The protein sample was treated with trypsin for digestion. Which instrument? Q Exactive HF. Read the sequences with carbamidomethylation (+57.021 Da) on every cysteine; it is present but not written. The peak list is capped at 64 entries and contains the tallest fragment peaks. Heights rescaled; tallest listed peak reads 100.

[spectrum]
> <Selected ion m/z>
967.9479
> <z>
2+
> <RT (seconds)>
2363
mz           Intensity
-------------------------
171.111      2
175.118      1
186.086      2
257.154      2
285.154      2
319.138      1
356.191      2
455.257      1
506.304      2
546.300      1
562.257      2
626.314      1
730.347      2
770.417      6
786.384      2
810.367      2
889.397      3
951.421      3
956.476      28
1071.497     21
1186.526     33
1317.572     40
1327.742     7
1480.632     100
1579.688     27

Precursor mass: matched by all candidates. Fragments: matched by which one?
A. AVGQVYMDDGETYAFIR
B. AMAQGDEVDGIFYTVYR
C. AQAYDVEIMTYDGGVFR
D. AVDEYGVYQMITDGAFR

The answer is AVGQVYMDDGETYAFIR, option A.

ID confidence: 99%
Ion assignments:
- 1480.632: y12+
- 1317.572: y11+
- 1186.526: y10+
- 956.476: y8+
- 1579.688: y13+
- 1071.497: y9+
- 770.417: y6+
- 356.191: b4+
- 285.154: int(VGQ)
- 171.111: b2+
- 506.304: y4+
- 186.086: int(GQ)
- 455.257: b5+
- 175.118: y1+